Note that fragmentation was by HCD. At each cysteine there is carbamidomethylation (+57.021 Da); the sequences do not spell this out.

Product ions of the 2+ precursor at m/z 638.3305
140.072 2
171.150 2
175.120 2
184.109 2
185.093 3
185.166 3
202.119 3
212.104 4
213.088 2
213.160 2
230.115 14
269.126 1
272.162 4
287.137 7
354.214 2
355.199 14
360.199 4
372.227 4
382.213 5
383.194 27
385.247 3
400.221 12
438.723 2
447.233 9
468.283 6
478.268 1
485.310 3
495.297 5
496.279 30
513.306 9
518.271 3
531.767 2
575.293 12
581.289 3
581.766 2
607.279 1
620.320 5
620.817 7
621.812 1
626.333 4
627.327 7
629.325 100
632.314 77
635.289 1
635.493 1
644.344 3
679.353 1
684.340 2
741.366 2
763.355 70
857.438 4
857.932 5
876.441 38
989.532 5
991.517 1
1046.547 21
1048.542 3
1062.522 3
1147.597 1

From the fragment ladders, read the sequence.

Precursor record: m/z 638.3305 | charge 2+ | neutral mass 1274.646 Da.

y series, read from the C-terminus, beginning at water plus a proton (19.018):
y1 175.120: +156.102 = R
y(n) 360.199: +185.079 = possibly A + N, or G + Q (order not shown)
y(n) 447.233: +87.034 = S
y(n) 518.271: +71.038 = A
y(n) 575.293: +57.022 = G
y(n) 632.314: +57.021 = G
y(n) 763.355: +131.041 = M
y(n) 876.441: +113.086 = L/I
y(n) 989.532: +113.091 = L/I
y(n) 1046.547: +57.015 = G
y(n) 1147.597: +101.050 = T
MH+ minus the last y ion: 128.06 = Q

Starting from a proton (1.007), the b series reads from the N-terminus:
b2 230.115: +229.108 = possibly Q + T (order not shown)
b3 287.137: +57.022 = G
b4 400.221: +113.084 = L/I
b5 513.306: +113.085 = L/I
b6 644.344: +131.038 = M

Partial sequence: QTGLLMGGAS[185.079]R. Each L may be isoleucine.

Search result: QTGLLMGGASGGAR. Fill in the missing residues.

GGA accounts for the 185.079 gap (calc. 185.080).
The whole peptide comes to 1274.640 Da, against 1274.646 measured.

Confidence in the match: 0.99
Fragment assignments: 175.12 is y1 | 202.12 is a2 | 212.10 is b2-H2O | 213.09 is b2-NH3 | 230.12 is b2 | 269.13 is b3-H2O | 272.16 is TGL internal | 287.14 is b3 | 360.20 is y4 | 372.23 is a4 | 382.21 is b4-H2O | 383.19 is b4-NH3 | 385.25 is TGLL internal | 400.22 is b4 | 438.72 is y10(2+) | 447.23 is y5 | 485.31 is a5 | 495.30 is b5-H2O | 496.28 is b5-NH3 | 513.31 is b5 | 518.27 is y6 | 575.29 is y7 | 626.33 is b6-H2O | 629.33 is precursor-H2O(2+) | 632.31 is y8 | 644.34 is b6 | 684.34 is b7-NH3 | 741.37 is b8-NH3 | 763.36 is y9 | 876.44 is y10 | 989.53 is y11 | 1046.55 is y12 | 1147.60 is y13